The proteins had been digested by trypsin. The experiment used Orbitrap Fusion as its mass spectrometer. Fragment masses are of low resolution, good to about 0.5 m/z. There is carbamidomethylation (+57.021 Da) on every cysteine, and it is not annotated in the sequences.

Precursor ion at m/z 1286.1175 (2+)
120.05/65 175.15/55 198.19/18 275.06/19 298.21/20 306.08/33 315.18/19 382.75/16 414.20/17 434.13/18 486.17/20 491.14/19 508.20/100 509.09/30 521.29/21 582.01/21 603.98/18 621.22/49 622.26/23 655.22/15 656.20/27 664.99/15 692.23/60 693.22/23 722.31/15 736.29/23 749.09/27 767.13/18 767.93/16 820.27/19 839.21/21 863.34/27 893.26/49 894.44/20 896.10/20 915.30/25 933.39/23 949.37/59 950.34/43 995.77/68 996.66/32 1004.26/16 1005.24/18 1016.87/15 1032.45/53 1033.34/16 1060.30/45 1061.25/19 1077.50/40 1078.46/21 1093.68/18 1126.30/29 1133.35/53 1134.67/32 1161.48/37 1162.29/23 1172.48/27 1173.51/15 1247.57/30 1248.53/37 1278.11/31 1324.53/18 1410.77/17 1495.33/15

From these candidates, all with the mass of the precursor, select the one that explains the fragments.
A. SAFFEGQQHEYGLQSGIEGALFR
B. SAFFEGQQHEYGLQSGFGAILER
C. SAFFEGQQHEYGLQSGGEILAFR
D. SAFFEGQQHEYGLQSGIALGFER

Candidate D, SAFFEGQQHEYGLQSGIALGFER. Match counts for b and y ions: 18 for A, 17 for B, 16 for C and 20 for D.

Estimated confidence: firm
Explained peaks:
120.05  immonium F
175.15  y1
306.08  b3
434.13  y3-NH3
491.14  y4-NH3
508.20  y4
509.09  y4 isotope
582.01  b5
621.22  y5
622.26  y5 isotope
692.23  y6
693.22  y6 isotope
749.09  b7-H2O
767.13  b7
839.21  y15++
949.37  y9
950.34  y9 isotope
995.77  y18++
1004.26  a9
1032.45  b9
1033.34  b9 isotope
1060.30  y19++
1077.50  y10
1078.46  y10 isotope
1133.35  y20++ or a10
1134.67  b21++
1161.48  b10
1162.29  b10 isotope
1247.57  y12
1324.53  b11
1410.77  y13